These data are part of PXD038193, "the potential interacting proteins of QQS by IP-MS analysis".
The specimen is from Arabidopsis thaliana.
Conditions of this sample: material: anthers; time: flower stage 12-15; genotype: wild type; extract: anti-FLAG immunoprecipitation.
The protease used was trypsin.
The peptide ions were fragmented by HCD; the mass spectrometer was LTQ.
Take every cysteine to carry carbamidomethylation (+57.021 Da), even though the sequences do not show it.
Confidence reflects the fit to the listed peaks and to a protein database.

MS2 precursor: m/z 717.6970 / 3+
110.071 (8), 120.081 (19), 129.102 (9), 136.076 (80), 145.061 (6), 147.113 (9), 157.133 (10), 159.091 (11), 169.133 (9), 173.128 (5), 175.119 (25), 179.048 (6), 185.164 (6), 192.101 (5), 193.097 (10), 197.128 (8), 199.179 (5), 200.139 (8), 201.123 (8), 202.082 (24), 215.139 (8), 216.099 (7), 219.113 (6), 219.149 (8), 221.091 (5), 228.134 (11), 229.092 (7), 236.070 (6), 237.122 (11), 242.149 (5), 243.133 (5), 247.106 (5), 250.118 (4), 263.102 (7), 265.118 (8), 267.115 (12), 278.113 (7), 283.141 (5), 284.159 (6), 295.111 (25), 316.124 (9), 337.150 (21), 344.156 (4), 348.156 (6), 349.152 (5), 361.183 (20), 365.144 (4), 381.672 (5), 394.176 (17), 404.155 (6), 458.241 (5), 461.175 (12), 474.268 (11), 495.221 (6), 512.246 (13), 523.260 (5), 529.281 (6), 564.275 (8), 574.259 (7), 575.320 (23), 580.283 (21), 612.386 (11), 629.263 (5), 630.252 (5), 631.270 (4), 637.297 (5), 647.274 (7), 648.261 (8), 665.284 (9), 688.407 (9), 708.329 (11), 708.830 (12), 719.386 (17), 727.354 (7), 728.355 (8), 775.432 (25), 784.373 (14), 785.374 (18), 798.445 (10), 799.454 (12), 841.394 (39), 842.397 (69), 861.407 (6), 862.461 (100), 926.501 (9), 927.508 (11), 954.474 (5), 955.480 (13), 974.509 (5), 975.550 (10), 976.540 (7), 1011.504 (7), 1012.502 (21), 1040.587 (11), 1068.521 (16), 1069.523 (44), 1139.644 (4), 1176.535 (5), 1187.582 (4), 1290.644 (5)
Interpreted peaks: Y immonium = 136.076; y1 = 175.119; int. NGG = 229.092; a2 = 237.122; b2-18 = 247.106; b2 = 265.118; int. GGAP = 283.141; int. PVS = 284.159; int. SNN = 316.124; y3-17 = 344.156; b3-18 = 348.156; y3 = 361.183; y4 = 474.268; int. PVSNN = 512.246; y5 = 575.320; a7 = 637.297; b7-18 = 647.274; b7-17 = 648.261; b7 = 665.284; y6 = 688.407; y7 = 775.432; b9 = 861.407; y8 = 862.461; y9 = 975.550; b12 = 1176.535; y12 = 1290.644
Putative peptide: YTTNGGAPVSNNISSLTIGER (very high)
Modifications: none; Calculated mass: 2150.0604 Da; Mass error: +4.1 ppm; Share of listed intensity explained: 34%; Bond coverage: 11 of 20; Precursor neutral mass: 2150.069 Da; Specificity: one end was not made by the enzyme